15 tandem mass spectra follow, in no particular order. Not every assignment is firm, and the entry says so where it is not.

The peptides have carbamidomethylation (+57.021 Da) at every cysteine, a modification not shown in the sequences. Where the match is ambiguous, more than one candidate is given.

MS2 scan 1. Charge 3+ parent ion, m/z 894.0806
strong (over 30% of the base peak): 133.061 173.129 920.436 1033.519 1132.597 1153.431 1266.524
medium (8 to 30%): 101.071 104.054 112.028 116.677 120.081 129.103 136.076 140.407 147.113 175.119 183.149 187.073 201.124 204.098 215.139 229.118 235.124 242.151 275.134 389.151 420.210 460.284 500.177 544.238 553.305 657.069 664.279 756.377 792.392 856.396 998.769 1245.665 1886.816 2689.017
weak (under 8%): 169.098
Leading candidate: SLSPSVIQTICDLIDDCVDEGSEK [90%]
Elemental formula: C110H182N28O45S2
Theoretical neutral mass: 2679.2255 Da
Precursor error: -2.1 ppm
Explained intensity: 28%
Bond coverage: 6 of 23
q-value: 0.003
Precursor neutral mass: 2679.220 Da
Annotation: [(147.113, "y1"), (420.210, "y4"), (664.279, "y6"), (1153.431, "y10"), (1266.524, "y11"), (201.124, "b2"), (129.103, "y1-H2O"), (173.129, "a2"), (389.151, "int. ICD"), (101.071, "immonium Q")]

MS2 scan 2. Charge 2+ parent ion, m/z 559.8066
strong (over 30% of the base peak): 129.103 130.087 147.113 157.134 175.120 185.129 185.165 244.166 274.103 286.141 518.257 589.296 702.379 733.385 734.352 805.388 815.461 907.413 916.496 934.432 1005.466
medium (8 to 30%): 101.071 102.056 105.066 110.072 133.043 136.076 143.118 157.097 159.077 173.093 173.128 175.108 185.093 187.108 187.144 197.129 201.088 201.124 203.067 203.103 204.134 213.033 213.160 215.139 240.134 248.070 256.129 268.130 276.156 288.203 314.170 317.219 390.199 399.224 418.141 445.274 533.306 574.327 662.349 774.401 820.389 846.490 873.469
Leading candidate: TTTIIAGANEK [99%]
Elemental formula: C47H83N13O18
Theoretical neutral mass: 1117.5979 Da
Precursor error: +0.7 ppm
Explained intensity: 30%
Bond coverage: 8 of 10
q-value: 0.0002
Precursor neutral mass: 1117.599 Da
Annotation: [(147.113, "y1"), (276.156, "y2"), (390.199, "y3"), (518.257, "y5"), (589.296, "y6"), (702.379, "y7"), (815.461, "y8"), (203.103, "b2"), (129.103, "y1-H2O"), (130.087, "y1-NH3"), (185.093, "b2-H2O"), (286.141, "b3-H2O"), (399.224, "b4-H2O"), (175.108, "a2"), (102.056, "immonium E")]

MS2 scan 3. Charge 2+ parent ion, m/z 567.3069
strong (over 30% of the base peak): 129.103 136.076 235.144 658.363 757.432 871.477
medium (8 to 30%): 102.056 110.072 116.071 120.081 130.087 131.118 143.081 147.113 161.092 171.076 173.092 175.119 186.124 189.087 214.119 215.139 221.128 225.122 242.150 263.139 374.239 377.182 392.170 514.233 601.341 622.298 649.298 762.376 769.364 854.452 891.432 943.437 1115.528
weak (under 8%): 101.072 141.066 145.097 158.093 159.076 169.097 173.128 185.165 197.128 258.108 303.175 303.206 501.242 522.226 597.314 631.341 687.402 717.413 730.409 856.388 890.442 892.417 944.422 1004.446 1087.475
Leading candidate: YVNVGGQLQR [99%]
Elemental formula: C49H80N16O15
Theoretical neutral mass: 1132.5989 Da
Precursor error: +0.3 ppm
Explained intensity: 54%
Bond coverage: 6 of 9
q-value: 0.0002
Precursor neutral mass: 1132.599 Da
Annotation: [(175.119, "y1"), (303.175, "y2"), (601.341, "y5"), (658.363, "y6"), (757.432, "y7"), (871.477, "y8"), (263.139, "b2"), (377.182, "b3"), (158.093, "y1-NH3"), (854.452, "y8-NH3"), (235.144, "a2"), (186.124, "int. VN-CO"), (214.119, "int. VN"), (242.150, "int. QL"), (101.072, "immonium Q"), (136.076, "immonium Y")]

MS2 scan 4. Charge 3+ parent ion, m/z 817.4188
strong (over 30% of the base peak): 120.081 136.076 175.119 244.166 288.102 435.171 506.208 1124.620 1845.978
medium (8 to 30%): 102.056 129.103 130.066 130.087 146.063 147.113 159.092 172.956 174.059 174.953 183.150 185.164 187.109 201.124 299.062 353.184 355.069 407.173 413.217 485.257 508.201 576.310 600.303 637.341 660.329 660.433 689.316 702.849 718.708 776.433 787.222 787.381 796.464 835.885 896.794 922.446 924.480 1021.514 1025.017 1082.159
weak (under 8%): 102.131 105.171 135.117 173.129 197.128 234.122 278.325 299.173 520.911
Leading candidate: (ac)-MNFAVPPEYLASYVNAQAVVPK [90%]
Elemental formula: C114H172N26O32S
Theoretical neutral mass: 2449.2352 Da
Precursor error: -0.2 ppm
Explained intensity: 54%
Bond coverage: 7 of 21
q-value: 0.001
Precursor neutral mass: 2449.235 Da
Annotation: [(147.113, "y1"), (244.166, "y2"), (1845.978, "y17"), (174.059, "b1"), (288.102, "b2"), (435.171, "b3"), (506.208, "b4"), (129.103, "y1-H2O"), (130.087, "y1-NH3"), (146.063, "a1"), (407.173, "a3"), (197.128, "int. VP"), (299.173, "int. QAV"), (413.217, "int. VNAQ"), (600.303, "int. PPEYL"), (102.056, "immonium E"), (120.081, "immonium F"), (136.076, "immonium Y")]

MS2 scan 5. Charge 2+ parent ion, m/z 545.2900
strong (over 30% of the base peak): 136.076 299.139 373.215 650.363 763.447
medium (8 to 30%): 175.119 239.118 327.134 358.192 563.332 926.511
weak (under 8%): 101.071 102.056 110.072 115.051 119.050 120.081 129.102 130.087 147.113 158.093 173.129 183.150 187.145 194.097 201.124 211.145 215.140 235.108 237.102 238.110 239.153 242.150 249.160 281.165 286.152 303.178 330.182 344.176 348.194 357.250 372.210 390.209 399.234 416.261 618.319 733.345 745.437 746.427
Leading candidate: YYLSFLQR [99%]
Elemental formula: C53H76N12O13
Theoretical neutral mass: 1088.5655 Da
Precursor error: -0.0 ppm
Explained intensity: 64%
Bond coverage: 7 of 7
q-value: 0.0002
Precursor neutral mass: 1088.565 Da
Annotation: [(175.119, "y1"), (303.178, "y2"), (416.261, "y3"), (563.332, "y4"), (650.363, "y5"), (763.447, "y6"), (926.511, "y7"), (327.134, "b2"), (158.093, "y1-NH3"), (286.152, "y2-NH3"), (399.234, "y3-NH3"), (745.437, "y6-H2O"), (746.427, "y6-NH3"), (299.139, "a2"), (173.129, "int. LS-CO"), (201.124, "int. LS"), (235.108, "int. SF"), (242.150, "int. LQ"), (330.182, "int. LSF-H2O"), (348.194, "int. LSF"), (101.071, "immonium Q"), (120.081, "immonium F"), (136.076, "immonium Y")]

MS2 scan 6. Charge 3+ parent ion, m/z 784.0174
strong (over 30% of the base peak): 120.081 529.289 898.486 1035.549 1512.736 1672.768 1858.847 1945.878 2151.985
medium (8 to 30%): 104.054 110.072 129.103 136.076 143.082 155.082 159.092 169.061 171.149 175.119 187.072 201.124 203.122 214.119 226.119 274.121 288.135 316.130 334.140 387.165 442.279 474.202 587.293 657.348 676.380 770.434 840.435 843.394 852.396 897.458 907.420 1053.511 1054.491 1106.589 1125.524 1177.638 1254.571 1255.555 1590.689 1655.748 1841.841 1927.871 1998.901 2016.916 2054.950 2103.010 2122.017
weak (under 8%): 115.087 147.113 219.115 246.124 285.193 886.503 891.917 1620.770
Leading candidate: EGFASWCGYDAAHQLQPAWR [99%]
Elemental formula: C106H144N30O30S
Theoretical neutral mass: 2349.0385 Da
Precursor error: -3.5 ppm
Explained intensity: 67%
Bond coverage: 13 of 19
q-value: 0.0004
Precursor neutral mass: 2349.030 Da
Annotation: [(175.119, "y1"), (529.289, "y4"), (657.348, "y5"), (770.434, "y6"), (898.486, "y7"), (1035.549, "y8"), (1106.589, "y9"), (1512.736, "y13"), (1672.768, "y14"), (1858.847, "y15"), (1945.878, "y16"), (2016.916, "y17"), (187.072, "b2"), (334.140, "b3"), (1655.748, "y14-NH3"), (1927.871, "y16-H2O"), (1998.901, "y17-H2O"), (169.061, "b2-H2O"), (316.130, "b3-H2O"), (387.165, "b4-H2O"), (474.202, "b5-H2O"), (115.087, "int. AA-CO"), (143.082, "int. AA"), (219.115, "int. FA"), (226.119, "int. QP"), (246.124, "int. SW-CO"), (274.121, "int. SW"), (110.072, "immonium H"), (120.081, "immonium F"), (136.076, "immonium Y"), (159.092, "immonium W")]

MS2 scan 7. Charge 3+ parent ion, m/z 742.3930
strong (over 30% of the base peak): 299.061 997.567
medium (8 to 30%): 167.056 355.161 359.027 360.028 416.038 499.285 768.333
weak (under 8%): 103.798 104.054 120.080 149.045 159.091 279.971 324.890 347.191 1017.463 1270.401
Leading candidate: EWEQNVVMLVPEQIQALAK [60%]
Precursor neutral mass: 2224.157 Da
Annotation: [(997.567, "y9"), (499.285, "y9 2+"), (768.333, "b6-H2O"), (355.161, "int. PEQ"), (104.054, "immonium M"), (159.091, "immonium W")]

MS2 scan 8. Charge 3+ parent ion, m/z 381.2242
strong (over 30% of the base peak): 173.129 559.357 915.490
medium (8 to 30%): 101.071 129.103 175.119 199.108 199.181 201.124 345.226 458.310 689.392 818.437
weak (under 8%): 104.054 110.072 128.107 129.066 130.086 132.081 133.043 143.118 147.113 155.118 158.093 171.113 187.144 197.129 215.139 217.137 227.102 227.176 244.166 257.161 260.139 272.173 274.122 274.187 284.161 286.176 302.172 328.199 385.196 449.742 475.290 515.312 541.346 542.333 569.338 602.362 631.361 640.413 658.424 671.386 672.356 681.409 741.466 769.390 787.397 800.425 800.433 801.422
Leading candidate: LLPESLRGEK [99%]
Elemental formula: C50H88N14O16
Theoretical neutral mass: 1140.6503 Da
Precursor error: +0.4 ppm
Explained intensity: 24%
Bond coverage: 5 of 9
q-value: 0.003
Precursor neutral mass: 1140.651 Da
Annotation: [(147.113, "y1"), (602.362, "y5"), (689.392, "y6"), (818.437, "y7"), (915.490, "y8"), (227.176, "b2"), (129.103, "y1-H2O"), (130.086, "y1-NH3"), (671.386, "y6-H2O"), (800.425, "y7-H2O"), (199.181, "a2")]

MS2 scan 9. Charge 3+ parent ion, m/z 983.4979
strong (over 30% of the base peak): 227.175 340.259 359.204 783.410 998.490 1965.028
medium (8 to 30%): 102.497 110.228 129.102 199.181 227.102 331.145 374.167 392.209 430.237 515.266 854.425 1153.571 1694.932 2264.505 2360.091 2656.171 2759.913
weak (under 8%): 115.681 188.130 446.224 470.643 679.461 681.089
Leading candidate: LLIMPEFLPYNTGGTTTTGSAPQQAPSR [60%]
Precursor neutral mass: 2947.472 Da
Annotation: [(359.204, "y3"), (430.237, "y4"), (783.410, "y7"), (392.209, "y7 2+"), (227.175, "b2"), (340.259, "b3"), (199.181, "a2"), (227.102, "int. PE"), (374.167, "int. PEF")]

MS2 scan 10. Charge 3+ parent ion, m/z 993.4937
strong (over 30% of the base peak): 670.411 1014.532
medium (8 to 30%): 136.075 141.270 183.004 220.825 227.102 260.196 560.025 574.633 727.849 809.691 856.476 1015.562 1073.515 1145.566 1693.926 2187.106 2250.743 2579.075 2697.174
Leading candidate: QQYAADKLTASEELGDLMSAADPELAIK [60%]
Precursor neutral mass: 2977.459 Da
Annotation: [(260.196, "y2"), (670.411, "y6"), (856.476, "y8"), (1014.532, "y10"), (1073.515, "b10-NH3"), (227.102, "int. PE"), (136.075, "immonium Y")]

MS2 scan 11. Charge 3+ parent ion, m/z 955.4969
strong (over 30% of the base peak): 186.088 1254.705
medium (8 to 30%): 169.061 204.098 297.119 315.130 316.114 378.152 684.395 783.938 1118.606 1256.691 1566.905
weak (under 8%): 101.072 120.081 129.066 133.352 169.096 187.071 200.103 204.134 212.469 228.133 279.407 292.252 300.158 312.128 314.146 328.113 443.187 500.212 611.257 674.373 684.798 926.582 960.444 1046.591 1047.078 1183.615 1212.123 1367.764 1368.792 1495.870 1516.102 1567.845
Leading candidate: (ac)-SGQQGEGSGGAINIAQLPLEQLEELRK [90%]
Elemental formula: C121H202N36O44
Theoretical neutral mass: 2863.4676 Da
Precursor error: +0.5 ppm
Explained intensity: 72%
Bond coverage: 11 of 26
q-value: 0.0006
Precursor neutral mass: 2863.469 Da
Annotation: [(674.373, "y5"), (1254.705, "y10"), (1367.764, "y11"), (684.395, "y11 2+"), (1495.870, "y12"), (1566.905, "y13"), (783.938, "y13 2+"), (1046.591, "y19 2+"), (1118.606, "y21 2+"), (187.071, "b2"), (315.130, "b3"), (443.187, "b4"), (500.212, "b5"), (169.061, "b2-H2O"), (297.119, "b3-H2O"), (129.066, "int. GA"), (186.088, "int. GQ"), (200.103, "int. AQ"), (228.133, "int. IN"), (314.146, "int. GQQ"), (101.072, "immonium Q")]

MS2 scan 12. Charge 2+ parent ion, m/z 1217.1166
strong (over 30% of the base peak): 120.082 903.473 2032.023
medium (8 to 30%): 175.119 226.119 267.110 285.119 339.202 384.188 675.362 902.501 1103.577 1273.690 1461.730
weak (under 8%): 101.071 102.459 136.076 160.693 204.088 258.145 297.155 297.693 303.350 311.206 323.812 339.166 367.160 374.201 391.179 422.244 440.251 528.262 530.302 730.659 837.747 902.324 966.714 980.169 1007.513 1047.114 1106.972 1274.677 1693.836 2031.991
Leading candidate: GASSVPGALTMGMGISLPFEAGLNR [90%]
Elemental formula: C105H173N29O33S2
Theoretical neutral mass: 2432.2192 Da
Precursor error: -0.2 ppm
Explained intensity: 71%
Bond coverage: 9 of 24
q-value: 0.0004
Precursor neutral mass: 2432.219 Da
Annotation: [(175.119, "y1"), (530.302, "y5"), (903.473, "y8"), (1103.577, "y10"), (1273.690, "y12"), (1461.730, "y14"), (1693.836, "y16"), (2032.023, "y20"), (2031.991, "b22"), (1007.513, "y20-H2O 2+"), (285.119, "b4-H2O"), (384.188, "b5-H2O"), (101.071, "a2"), (226.119, "int. PGA"), (258.145, "int. GIS"), (339.202, "int. PGAL"), (440.251, "int. PGALT"), (120.082, "immonium F")]

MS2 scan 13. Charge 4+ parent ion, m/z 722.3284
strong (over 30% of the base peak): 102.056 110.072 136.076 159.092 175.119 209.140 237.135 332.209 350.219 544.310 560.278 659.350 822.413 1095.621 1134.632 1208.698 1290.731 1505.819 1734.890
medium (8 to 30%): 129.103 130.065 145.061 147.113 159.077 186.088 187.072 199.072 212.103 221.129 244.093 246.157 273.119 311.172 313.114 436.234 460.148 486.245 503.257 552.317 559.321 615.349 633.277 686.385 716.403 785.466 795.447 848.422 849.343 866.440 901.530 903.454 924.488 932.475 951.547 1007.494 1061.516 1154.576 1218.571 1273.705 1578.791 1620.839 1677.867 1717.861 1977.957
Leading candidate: QSNM(ox)SEESGGEGGDTNPLEHVGVVERR [90%]
Elemental formula: C114H184N38O48S
Theoretical neutral mass: 2885.2846 Da
Precursor error: -0.0 ppm
Explained intensity: 28%
Bond coverage: 9 of 26
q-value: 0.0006
Precursor neutral mass: 2885.284 Da
Annotation: [(175.119, "y1"), (951.547, "y8"), (1290.731, "y11"), (1505.819, "y13"), (1620.839, "y14"), (1677.867, "y15"), (1734.890, "y16"), (932.475, "y17 2+"), (1977.957, "y19"), (1273.705, "y11-NH3"), (1717.861, "y16-NH3"), (199.072, "b2-NH3"), (313.114, "b3-NH3"), (460.148, "b4-NH3"), (244.093, "int. GGE"), (102.056, "immonium E"), (110.072, "immonium H")]

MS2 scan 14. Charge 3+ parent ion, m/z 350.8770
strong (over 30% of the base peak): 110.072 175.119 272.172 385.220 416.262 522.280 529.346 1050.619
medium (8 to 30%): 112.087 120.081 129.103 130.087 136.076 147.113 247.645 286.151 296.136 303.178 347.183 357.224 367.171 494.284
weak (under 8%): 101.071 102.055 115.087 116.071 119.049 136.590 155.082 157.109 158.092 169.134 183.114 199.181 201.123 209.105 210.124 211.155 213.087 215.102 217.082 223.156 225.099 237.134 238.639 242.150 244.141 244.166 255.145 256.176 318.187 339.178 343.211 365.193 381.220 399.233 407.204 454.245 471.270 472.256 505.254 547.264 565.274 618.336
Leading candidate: RVEHILQR [99%]
Elemental formula: C45H79N17O12
Theoretical neutral mass: 1049.6094 Da
Precursor error: -0.2 ppm
Explained intensity: 64%
Bond coverage: 6 of 7
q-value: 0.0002
Precursor neutral mass: 1049.609 Da
Annotation: [(175.119, "y1"), (303.178, "y2"), (416.262, "y3"), (529.346, "y4"), (256.176, "b2"), (385.220, "b3"), (522.280, "b4"), (318.187, "b5 2+"), (157.109, "y1-H2O"), (158.092, "y1-NH3"), (286.151, "y2-NH3"), (399.233, "y3-NH3"), (120.081, "b2-NH3 2+"), (505.254, "b4-NH3"), (618.336, "b5-NH3"), (357.224, "a3"), (494.284, "a4"), (1050.619, "prec"), (242.150, "int. LQ"), (101.071, "immonium Q"), (102.055, "immonium E"), (110.072, "immonium H"), (112.087, "immonium R-NH3")]

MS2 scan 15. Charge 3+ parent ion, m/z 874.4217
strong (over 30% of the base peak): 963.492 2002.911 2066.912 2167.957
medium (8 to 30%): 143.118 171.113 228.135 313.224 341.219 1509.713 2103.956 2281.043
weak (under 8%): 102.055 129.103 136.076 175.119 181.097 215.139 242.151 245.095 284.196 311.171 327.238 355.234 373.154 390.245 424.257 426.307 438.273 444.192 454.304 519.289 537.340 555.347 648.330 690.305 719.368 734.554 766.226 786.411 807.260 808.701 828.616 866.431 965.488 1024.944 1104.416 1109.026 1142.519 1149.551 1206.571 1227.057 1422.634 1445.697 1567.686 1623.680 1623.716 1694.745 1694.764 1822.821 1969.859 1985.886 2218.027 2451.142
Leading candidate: VAGIITPM(ox)GAAGGSSEGGEPFAEESKR [99%]
Elemental formula: C110H177N31O41S
Theoretical neutral mass: 2620.2439 Da
Precursor error: -0.2 ppm
Explained intensity: 84%
Bond coverage: 18 of 26
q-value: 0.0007
Precursor neutral mass: 2620.243 Da
Annotation: [(175.119, "y1"), (390.245, "y3"), (519.289, "y4"), (648.330, "y5"), (719.368, "y6"), (866.431, "y7"), (963.492, "y8"), (1149.551, "y10"), (1206.571, "y11"), (1623.716, "y16"), (1694.764, "y17"), (1822.821, "y19"), (1969.859, "y20"), (2066.912, "y21"), (2167.957, "y22"), (2281.043, "y23"), (2451.142, "y25"), (171.113, "b2"), (228.135, "b3"), (341.219, "b4"), (454.304, "b5"), (555.347, "b6"), (2002.911, "y21-CH4SO"), (1024.944, "y21-H2O 2+"), (2103.956, "y22-CH4SO"), (537.340, "b6-H2O"), (143.118, "a2"), (313.224, "a4"), (426.307, "a5"), (215.139, "int. IT"), (242.151, "int. AGI"), (245.095, "int. PM(ox)"), (284.196, "int. GII"), (355.234, "int. AGII"), (373.154, "int. PM(ox)GA"), (444.192, "int. PM(ox)GAA"), (102.055, "immonium E")]

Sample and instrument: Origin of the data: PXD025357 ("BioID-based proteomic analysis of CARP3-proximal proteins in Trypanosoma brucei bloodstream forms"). Derived from Trypanosoma brucei. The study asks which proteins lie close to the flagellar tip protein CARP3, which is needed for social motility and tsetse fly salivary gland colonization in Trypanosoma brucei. Enzyme: trypsin. Instrument | Q Exactive. Multiply charged fragments may be listed at their singly charged m/z, since the data were charge-deconvoluted.